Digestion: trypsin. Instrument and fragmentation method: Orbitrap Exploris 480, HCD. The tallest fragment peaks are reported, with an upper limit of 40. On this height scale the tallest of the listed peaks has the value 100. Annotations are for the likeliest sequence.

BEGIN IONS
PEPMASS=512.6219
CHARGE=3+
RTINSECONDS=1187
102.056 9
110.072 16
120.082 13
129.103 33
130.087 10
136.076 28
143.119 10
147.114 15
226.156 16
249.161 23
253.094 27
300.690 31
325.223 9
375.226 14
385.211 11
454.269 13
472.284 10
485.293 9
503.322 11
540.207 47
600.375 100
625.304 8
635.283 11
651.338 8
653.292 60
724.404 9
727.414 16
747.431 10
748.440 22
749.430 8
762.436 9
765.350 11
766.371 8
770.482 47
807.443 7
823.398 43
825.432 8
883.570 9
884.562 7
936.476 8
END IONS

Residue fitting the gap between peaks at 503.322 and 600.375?
The interval measures 97.053 and matches proline (P), residue mass 97.053.

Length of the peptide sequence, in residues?
Number of residues: 14.

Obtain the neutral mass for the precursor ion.
The expression (m/z − 1.00728) × 3 evaluates to 1534.844 Da.

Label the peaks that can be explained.
- 600.375: y5
- 653.292: b6
- 540.207: b5
- 770.482: y7
- 823.398: b8
- 129.103: y1-H2O
- 300.690: y5++
- 253.094: b2
- 110.072: immonium H
- 226.156: int(PK)
- 147.114: y1
- 375.226: y3
- 454.269: int(PKVE)
- 635.283: b6-H2O
- 503.322: y4
- 130.087: y1-NH3
- 325.223: int(PKV)
- 883.570: y8
- 102.056: immonium E
- 766.371: b7
- 936.476: b9

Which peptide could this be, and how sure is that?
DHSAELLGIPKVEK (prob. 99%)

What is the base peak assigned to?
The peak at m/z 600.375 belongs to y5, i.e. the last 5 residues (PKVEK), charge 1+.

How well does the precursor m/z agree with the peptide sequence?
The calculated m/z equals 512.6191; accordingly, the error equals +5.4 ppm.